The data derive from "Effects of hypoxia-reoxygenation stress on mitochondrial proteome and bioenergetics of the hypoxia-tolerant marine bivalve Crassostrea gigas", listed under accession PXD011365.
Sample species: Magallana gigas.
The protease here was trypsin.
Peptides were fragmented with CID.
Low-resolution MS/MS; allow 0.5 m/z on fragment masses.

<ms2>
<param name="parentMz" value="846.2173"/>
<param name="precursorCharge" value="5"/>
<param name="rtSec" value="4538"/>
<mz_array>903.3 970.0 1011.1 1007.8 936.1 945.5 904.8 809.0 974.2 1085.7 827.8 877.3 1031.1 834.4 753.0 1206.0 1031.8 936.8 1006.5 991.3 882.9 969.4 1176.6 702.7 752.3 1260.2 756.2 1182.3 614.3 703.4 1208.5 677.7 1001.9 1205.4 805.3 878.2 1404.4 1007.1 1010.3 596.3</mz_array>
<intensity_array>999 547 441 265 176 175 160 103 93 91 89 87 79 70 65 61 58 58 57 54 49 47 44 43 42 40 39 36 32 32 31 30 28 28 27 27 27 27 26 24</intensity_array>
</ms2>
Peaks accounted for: 877.3: y15^2+; 991.3: y17^2+; 936.1: y24^3+; 1085.7: y28^3+; 614.3: b5; 974.2: b9; 1208.5: b11; 596.3: b5-H2O; 827.8: y21^3+ or y14^2+; 903.3: y8 or y23^3+
Call: TSFDYSGSEYAITVPERDEVDIVDMEDIFKIPHLPAK (prob. 0.85) or TSFDYSGSEYAIAVPEREEVDIVDM(ox)EDIFKIPHLPAK (prob. 0.05)
Precursor error: +2.3 ppm | Intensity explained: 38% | Backbone bonds with an ion: 6 of 36 | Protein: Cytochrome b-c1 complex subunit 2, mitochondrial (CGI_10005784, K1QLS3) | Taxon: Magallana gigas | Precursor neutral mass: 4226.050 Da | Order not fixed by the main ion series: T1-Y5, S6-E9, Y10-A11, I12-T13, V14-V20, D21-I22, V23-K37